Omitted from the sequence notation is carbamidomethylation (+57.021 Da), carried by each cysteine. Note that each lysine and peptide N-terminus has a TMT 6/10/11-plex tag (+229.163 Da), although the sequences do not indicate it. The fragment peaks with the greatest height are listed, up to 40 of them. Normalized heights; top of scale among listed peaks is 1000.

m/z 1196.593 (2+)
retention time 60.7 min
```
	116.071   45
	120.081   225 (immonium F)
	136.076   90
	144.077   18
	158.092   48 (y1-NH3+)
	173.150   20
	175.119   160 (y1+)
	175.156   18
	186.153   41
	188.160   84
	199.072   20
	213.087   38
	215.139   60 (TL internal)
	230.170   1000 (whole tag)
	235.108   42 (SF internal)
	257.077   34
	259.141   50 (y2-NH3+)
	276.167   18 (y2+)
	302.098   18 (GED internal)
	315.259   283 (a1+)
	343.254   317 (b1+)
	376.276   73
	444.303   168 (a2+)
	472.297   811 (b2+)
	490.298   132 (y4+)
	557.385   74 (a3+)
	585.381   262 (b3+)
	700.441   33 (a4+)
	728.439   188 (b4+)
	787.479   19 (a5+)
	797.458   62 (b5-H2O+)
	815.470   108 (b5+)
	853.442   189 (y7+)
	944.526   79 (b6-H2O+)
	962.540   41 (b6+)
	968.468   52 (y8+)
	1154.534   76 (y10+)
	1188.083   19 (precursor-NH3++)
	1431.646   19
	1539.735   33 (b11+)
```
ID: IEIE(me)SFFEGEDFSETLTR (fairly confident)
Chemical formula: C105[13C]4H163N22[15N]O37
Share of listed intensity explained: 90%
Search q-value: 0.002
Species: Mus musculus

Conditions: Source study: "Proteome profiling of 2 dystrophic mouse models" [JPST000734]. Organism: Mus musculus. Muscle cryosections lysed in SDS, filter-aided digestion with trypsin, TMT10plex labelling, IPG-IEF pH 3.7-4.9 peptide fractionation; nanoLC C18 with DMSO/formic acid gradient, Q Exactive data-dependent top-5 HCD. Sample conditions: strain: C57BL/6 background; material: tibialis anterior muscle; health: mixed: healthy and Duchenne muscular dystrophy models; multiplexed genotypes: wild type, mdx, mdx52 (3 mice each); fraction: IEF fraction 10. The sample was digested using trypsin. The instrument was Q Exactive, and the fragmentation method was HCD.